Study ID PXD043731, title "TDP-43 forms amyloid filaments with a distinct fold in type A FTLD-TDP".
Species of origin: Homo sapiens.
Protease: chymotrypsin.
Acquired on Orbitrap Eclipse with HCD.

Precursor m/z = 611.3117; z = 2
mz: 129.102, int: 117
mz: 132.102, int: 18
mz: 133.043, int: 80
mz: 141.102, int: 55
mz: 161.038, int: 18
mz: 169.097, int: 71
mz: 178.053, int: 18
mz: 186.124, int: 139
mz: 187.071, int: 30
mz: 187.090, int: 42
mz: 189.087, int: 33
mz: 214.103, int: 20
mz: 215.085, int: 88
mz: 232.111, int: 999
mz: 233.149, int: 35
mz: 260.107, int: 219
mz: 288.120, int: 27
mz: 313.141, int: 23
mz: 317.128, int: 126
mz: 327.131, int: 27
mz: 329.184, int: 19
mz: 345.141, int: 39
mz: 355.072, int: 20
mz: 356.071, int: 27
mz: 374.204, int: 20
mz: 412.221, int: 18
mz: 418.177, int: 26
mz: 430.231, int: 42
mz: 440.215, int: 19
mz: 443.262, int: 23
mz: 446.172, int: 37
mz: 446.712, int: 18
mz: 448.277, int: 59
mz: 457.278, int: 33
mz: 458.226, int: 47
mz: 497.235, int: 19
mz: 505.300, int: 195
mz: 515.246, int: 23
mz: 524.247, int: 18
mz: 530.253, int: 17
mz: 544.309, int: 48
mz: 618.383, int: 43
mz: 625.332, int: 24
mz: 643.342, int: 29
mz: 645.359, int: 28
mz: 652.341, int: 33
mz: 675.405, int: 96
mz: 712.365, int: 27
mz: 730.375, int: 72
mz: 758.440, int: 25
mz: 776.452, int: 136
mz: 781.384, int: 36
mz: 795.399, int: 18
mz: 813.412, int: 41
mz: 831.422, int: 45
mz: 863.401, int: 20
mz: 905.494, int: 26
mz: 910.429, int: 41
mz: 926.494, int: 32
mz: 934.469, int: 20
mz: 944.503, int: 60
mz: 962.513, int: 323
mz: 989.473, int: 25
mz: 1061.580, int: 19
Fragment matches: 132.102 -> y1+ +L | 233.149 -> y2+ +T | 448.277 -> y4+ +KS | 505.300 -> y5+ +G | 618.383 -> y6+ +L | 675.405 -> y7+ +G | 776.452 -> y8+ +T | 905.494 -> y9+ +E | 962.513 -> y10+ +G | 1061.580 -> y11+ +V | 260.107 -> b2+ +C[+57.0215]V | 317.128 -> b3+ +G | 446.172 -> b4+ +E | 989.473 -> b10+ | 758.440 -> y8-H2O+ | 944.503 -> y10-H2O+ | 133.043 -> a1+ | 232.111 -> a2+ | 418.177 -> a4+ | 186.124 -> internal-GK | 187.071 -> internal-GE | 189.087 -> internal-ST | 288.120 -> internal-GET | 329.184 -> internal-TGLG | 345.141 -> internal-GETG | 374.204 -> internal-GKST
Proposed sequence: C[+57.0215]VGETGLGKSTL (confidence 0.50); alternatively C[+57.0215]VGETGIGKSTL (confidence 0.50)